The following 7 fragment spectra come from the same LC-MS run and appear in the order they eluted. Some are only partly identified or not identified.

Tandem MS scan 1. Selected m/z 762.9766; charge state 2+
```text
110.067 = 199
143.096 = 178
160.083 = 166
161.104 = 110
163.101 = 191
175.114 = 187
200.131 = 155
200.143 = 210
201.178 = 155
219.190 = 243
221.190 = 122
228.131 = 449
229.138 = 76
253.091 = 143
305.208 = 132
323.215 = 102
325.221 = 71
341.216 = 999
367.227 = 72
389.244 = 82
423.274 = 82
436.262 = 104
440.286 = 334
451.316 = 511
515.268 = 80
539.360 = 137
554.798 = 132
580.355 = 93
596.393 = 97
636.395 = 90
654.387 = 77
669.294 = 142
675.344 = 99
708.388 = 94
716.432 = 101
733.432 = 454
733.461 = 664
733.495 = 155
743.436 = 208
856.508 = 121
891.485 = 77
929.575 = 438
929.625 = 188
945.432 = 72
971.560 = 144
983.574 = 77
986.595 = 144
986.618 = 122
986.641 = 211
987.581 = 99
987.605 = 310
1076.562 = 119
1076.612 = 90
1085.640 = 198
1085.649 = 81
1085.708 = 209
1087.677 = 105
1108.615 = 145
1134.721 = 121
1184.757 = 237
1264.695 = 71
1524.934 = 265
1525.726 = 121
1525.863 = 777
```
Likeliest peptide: NILVVGPVPGQK(itraq8)
Est. probability: 99%
Peak assignments: 341.22 = b3 | 733.46 = y4 | 451.32 = y1 | 228.13 = b2 | 929.58 = y6 | 440.29 = b4 | 1524.93 = prec | 200.14 = a2 | 986.60 = y7 | 539.36 = b5 | 716.43 = y4-NH3 | 636.40 = y3 | 1085.65 = y8

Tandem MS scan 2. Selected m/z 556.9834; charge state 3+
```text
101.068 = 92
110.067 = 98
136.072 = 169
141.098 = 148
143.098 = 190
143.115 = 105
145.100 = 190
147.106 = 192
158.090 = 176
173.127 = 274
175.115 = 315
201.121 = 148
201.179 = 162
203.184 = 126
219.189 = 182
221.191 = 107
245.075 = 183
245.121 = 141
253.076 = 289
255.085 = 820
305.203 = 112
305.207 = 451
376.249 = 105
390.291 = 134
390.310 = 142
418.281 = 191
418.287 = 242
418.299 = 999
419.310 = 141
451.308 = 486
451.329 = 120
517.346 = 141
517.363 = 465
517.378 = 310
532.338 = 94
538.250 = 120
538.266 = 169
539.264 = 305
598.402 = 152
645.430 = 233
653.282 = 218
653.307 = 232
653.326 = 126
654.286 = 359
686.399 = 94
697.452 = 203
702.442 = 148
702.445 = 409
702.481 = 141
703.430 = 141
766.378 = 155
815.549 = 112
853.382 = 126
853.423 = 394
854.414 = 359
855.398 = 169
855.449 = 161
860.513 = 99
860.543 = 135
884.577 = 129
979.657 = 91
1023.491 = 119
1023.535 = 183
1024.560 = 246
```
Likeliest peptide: (itraq8)-IVQGLSIDEFSR picked at isotope +1
Est. probability: 99%
Peak assignments: 418.30 = b1 | 517.36 = b2 | 702.45 = b4 | 654.29 = y5 13C | 539.26 = y4 13C | 645.43 = b3 | 653.28 = y5 | 158.09 = y1-NH3 | 538.27 = y4 | 766.38 = y6 | 390.31 = a1 | 245.12 = y2-NH3 | 1023.49 = y9

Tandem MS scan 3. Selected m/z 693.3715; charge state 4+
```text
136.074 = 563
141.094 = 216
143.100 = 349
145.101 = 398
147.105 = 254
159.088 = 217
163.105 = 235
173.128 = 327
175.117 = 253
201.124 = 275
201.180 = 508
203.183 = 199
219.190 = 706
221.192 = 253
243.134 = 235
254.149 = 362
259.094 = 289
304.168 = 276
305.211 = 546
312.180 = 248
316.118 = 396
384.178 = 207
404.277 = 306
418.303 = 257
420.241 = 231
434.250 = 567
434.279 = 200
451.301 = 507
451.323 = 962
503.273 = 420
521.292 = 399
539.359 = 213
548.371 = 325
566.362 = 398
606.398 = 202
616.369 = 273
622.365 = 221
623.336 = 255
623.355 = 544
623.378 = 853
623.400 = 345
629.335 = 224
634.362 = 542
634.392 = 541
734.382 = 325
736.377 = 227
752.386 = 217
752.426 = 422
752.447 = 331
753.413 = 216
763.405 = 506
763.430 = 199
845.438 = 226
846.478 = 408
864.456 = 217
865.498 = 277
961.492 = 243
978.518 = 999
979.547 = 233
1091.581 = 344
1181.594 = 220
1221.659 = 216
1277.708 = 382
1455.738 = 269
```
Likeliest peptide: (itraq8)-ESLETNLEGLTVDEAIEGN(deam)K(itraq8)
Est. probability: 70%
Not ruled out: (itraq8)-ESLETNLEGLTVDEALEGN(deam)K(itraq8) (prob. 30%)
The sequence fits with Ile and with Leu.
Peak assignments for the leading candidate: 978.52 = b6 | 451.32 = y1 | 434.25 = b1 | 305.21 = tag ion | 623.36 = y3 | 634.36 = b3 | 763.41 = b4 | 503.27 = b2-H2O | 521.29 = b2 | 1091.58 = b7 | 734.38 = y4-H2O | 865.50 = y5 | 616.37 = b3-H2O | 312.18 = y3++ | 961.49 = b6-NH3 | 864.46 = b5

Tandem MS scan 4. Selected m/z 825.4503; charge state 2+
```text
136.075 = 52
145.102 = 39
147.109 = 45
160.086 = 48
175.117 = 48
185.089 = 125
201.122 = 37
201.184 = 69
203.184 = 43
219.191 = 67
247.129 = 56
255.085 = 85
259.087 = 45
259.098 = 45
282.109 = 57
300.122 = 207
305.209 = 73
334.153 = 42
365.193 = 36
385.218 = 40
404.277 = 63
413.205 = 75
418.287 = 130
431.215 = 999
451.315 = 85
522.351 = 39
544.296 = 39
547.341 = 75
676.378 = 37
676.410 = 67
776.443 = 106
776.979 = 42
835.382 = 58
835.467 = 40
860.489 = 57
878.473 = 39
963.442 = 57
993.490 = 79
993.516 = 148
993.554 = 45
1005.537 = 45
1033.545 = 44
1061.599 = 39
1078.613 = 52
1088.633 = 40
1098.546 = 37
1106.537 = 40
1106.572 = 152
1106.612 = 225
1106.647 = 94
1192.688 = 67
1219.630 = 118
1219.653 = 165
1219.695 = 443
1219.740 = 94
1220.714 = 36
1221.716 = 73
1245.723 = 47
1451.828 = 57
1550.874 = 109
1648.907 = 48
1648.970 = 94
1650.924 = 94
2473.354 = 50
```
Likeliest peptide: (itraq8)-IEETTN(deam)LIPSDI
Est. probability: 99%
Peak assignments: 431.22 = y4 | 1219.65 = b8 | 1106.57 = b7 | 993.52 = b6 | 413.21 = y4-H2O | 547.34 = b2 | 247.13 = y2 | 544.30 = y5 | 878.47 = b5 | 676.38 = b3

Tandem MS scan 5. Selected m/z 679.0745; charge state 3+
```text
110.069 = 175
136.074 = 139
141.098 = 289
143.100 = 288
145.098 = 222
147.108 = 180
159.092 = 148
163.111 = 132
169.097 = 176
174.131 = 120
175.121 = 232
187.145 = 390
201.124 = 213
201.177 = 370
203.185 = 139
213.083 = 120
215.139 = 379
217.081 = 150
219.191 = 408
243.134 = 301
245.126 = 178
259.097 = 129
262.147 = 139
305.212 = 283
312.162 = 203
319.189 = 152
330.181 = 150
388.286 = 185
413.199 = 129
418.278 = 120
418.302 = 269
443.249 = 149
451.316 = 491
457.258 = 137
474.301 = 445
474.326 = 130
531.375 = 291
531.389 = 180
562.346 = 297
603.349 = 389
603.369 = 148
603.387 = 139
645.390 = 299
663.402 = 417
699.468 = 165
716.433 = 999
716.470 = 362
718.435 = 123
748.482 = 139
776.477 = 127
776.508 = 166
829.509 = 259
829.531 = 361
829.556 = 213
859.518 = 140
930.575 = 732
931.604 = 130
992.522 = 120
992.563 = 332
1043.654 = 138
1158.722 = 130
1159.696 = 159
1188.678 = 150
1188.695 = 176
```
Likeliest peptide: K(itraq8)ETLTDLTIIEVLSR
Est. probability: 99%
Peak assignments: 716.43 = y6 | 930.58 = y8 | 474.30 = y4 | 663.40 = b3 | 603.35 = y5 | 992.56 = b6 | 645.39 = b3-H2O | 562.35 = b2 | 305.21 = tag ion | 829.51 = y7 | 175.12 = y1 | 245.13 = y2-NH3 | 1188.68 = b8-H2O | 443.25 = int(LTDL) | 859.52 = b5-H2O | 262.15 = y2 | 1043.65 = y9 | 776.48 = b4

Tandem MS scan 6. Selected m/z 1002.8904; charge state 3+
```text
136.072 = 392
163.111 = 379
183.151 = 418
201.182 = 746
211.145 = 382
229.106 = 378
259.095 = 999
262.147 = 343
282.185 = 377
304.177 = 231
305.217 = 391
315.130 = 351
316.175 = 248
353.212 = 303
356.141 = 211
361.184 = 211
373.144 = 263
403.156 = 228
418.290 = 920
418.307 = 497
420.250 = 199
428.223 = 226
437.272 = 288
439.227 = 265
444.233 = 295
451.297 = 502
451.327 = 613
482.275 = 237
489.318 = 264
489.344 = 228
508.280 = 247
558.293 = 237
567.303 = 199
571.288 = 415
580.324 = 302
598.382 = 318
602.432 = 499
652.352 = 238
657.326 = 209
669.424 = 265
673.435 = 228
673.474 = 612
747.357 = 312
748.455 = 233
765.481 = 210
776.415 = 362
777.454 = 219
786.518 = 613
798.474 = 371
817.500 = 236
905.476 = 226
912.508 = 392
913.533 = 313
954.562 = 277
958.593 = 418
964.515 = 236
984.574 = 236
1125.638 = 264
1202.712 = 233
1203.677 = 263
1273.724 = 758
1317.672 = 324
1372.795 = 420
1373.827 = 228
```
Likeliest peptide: (itraq8)-LALALGDEN(deam)AVPMPIAAAANEAFK(itraq8)
Est. probability: 35%
Not ruled out: (itraq8)-LALALGDENAVPMPIAAAANEAFK(itraq8) picked at isotope +1 (prob. 35%); something else (prob. 30%)
The extra dalton could be deamidation or an isotope peak.
Peak assignments for the leading candidate: 418.29 = b1 | 451.33 = y1 | 958.59 = b7 | 912.51 = y5 | 798.47 = y4 | 598.38 = y2 | 669.42 = y3 | 1125.64 = y8

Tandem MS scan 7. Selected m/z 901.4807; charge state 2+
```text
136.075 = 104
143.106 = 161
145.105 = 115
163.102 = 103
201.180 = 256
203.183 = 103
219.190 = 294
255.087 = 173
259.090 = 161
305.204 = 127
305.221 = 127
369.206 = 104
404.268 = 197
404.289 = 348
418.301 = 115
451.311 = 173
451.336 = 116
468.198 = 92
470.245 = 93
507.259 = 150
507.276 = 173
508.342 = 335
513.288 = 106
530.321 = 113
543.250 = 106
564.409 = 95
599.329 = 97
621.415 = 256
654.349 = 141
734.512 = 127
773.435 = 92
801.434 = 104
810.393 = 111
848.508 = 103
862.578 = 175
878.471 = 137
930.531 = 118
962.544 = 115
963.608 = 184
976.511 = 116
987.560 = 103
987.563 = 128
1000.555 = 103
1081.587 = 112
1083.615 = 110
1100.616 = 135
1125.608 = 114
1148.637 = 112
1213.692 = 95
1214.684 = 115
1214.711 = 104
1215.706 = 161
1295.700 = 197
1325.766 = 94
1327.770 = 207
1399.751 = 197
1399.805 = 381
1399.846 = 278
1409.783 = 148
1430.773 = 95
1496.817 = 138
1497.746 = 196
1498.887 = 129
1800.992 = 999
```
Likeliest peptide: (itraq8)-SDFFPGLGWMLAR picked at isotope +1
Est. probability: 45%
Not ruled out: something else (prob. 55%)
Peak assignments: 507.28 = b2 | 654.35 = b3 | 1125.61 = b8 | 1000.56 = y9

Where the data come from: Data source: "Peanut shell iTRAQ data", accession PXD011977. Biological source: Arachis hypogaea. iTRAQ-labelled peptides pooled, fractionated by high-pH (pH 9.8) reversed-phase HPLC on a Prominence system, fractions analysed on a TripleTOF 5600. Sample conditions: run type: fraction series; material: shell; extract: high-pH reversed-phase peptide fraction; itraq channels: mixed treatment conditions. The protease used was trypsin. Mass spectrometer used: TripleTOF 5600.